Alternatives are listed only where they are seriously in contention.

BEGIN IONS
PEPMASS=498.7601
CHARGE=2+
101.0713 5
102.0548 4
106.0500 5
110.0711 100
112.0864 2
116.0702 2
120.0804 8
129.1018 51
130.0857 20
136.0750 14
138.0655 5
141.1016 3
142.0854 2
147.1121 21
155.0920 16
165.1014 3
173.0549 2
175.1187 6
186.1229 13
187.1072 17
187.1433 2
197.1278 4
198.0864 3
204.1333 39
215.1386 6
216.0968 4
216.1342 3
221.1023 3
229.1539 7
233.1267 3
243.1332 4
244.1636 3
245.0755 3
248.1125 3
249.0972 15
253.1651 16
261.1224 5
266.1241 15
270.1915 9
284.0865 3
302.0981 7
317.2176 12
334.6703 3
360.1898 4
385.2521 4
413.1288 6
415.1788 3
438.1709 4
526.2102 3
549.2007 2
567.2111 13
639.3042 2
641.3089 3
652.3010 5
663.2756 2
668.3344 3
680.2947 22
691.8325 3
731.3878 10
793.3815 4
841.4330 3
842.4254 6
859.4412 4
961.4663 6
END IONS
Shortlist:
1. HQGDELLGK: almost certain
PTMs: none; Theoretical neutral mass: 995.5036 Da; Precursor mass error: +2.0 ppm; Share of listed intensity explained: 71%; Bond coverage: 7 of 8
Labelled peaks: y1 147.1121; y2 204.1333; y3 317.2176; y7 731.3878; y8 859.4412; b2 266.1241; b4 438.1709; b5 567.2111; b6 680.2947; b7 793.3815; y1-H2O 129.1018; y1-NH3 130.0857; y2-H2O 186.1229; y2-NH3 187.1072; y8-H2O 841.4330; y8-NH3 842.4254; b2-H2O 248.1125; b2-NH3 249.0972; b5-H2O 549.2007; b6-NH3 663.2756; a6 652.3010; internal GD 173.0549; internal EL-CO 215.1386; internal EL 243.1332; internal DE 245.0755; internal GDE-H2O 284.0865; internal GDE 302.0981; internal GDEL 415.1788; immonium Q 101.0713; immonium E 102.0548; immonium H 110.0711

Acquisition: Enzyme used for proteolysis: trypsin. Data were collected on Q Exactive. These are deconvoluted peaks, so an ion of higher charge, the precursor included, can appear at its 1+ m/z.